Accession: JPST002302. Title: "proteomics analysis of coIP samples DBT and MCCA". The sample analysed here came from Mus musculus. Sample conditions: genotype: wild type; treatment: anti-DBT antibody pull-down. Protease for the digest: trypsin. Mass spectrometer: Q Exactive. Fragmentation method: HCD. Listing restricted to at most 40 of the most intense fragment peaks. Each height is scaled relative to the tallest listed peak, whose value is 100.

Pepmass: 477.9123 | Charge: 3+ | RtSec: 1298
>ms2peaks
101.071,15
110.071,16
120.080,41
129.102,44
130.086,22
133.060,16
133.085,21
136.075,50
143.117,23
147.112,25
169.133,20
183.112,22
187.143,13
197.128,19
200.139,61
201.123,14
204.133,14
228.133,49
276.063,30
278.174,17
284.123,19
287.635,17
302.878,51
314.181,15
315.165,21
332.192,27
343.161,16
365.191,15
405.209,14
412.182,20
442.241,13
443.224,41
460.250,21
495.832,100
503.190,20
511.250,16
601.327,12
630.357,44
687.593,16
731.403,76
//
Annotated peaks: 147.112: y1 +K | 204.133: y2 +G | 332.192: y3 +Q | 460.250: y4 +Q | 630.357: y6 +GL | 731.403: y7 +T | 228.133: b2 +NL | 343.161: b3 +D | 503.190: b4 +C[Carbamidomethyl] | 129.102: y1-H2O | 130.086: y1-NH3 | 314.181: y3-H2O | 442.241: y4-H2O | 443.224: y4-NH3 | 200.139: a2 | 315.165: a3 | 101.071: imm Q
Suggested sequence: NLDC[Carbamidomethyl]VVTGLQQGK - 99%
Chemical formula: C59H102N18O21S | Theoretical neutral mass: 1430.7188 Da | Share of listed intensity explained: 47% | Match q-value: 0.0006 | Precursor neutral mass: 1430.715 Da